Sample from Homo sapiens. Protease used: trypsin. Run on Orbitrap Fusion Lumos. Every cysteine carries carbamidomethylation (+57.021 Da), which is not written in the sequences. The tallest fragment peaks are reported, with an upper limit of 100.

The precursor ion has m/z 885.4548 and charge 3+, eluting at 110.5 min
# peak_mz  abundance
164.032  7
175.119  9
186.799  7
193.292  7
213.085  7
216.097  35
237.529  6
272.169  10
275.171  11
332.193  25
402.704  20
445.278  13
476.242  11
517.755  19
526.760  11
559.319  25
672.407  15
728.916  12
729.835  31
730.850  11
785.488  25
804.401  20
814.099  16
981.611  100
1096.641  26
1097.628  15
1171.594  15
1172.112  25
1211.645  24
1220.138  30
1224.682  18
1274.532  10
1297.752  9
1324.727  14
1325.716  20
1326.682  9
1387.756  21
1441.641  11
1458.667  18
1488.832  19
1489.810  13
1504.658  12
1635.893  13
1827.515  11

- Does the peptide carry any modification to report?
  No, none to report.

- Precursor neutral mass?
  Computed: 2653.343 Da. Method: (m/z − 1.00728) × 3.

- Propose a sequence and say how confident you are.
  * SQPPGISSQHFTYQDPVLLSLSPR | almost certain, 99%

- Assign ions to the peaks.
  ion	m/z
y1	175.119
int. DP	213.085
b2	216.097
y2	272.169
y5	559.319
y6	672.407
y7	785.488
y9	981.611
y10	1096.641
y21++	1171.594
y22-NH3++	1211.645
y22++	1220.138
y11	1224.682
y12	1387.756
y13	1488.832
y14	1635.893
Likely also present: ALESPERPFLAILGGAK (2+), giving y3 275.171, y4 332.193, y5 445.278, b12 1324.727